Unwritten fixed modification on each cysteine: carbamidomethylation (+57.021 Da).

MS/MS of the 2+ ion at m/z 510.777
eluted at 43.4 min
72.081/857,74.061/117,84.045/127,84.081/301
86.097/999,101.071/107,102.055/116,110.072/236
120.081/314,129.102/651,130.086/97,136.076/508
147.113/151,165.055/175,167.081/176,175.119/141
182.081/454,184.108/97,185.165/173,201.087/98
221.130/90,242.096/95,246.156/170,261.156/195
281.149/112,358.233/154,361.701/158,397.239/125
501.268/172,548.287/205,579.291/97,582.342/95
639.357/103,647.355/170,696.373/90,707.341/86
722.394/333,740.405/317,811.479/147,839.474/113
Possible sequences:
* NRTPLGTVY (confident)
PTMs: none
Theoretical neutral mass: 1019.5400 Da
Intensity explained: 48%
Bond coverage: 4 of 8
From protein: Imm downregulated 23 (Esi_0085_0010, D7G7Q2)
Taxon: Ectocarpus siliculosus
Neutral mass: 1019.539 Da
Termini: one end was not made by the enzyme
Stretches of unproven order: N1-L5
What each peak is: 182.081 y1+ | 281.149 y2+ | 582.342 b5+ | 639.357 b6+ | 740.405 b7+ | 839.474 b8+ | 722.394 b7-H2O+ | 361.701 b7-H2O++ | 811.479 a8+ | 72.081 imm(V) | 74.061 imm(T) | 86.097 imm(L/I) | 136.076 imm(Y)

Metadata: The sample analysed here came from Ectocarpus siliculosus. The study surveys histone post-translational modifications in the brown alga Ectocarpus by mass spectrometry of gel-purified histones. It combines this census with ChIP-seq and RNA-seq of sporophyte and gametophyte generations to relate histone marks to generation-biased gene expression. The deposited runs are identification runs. Experimental condition: strain: Ec32; material: histones from isolated nuclei; extract: acid-extracted histones, SDS-PAGE gel band, protease digest. Enzymatic digestion was performed using trypsin. The fragmentation method was HCD, and the measurements were made on Q Exactive HF-X.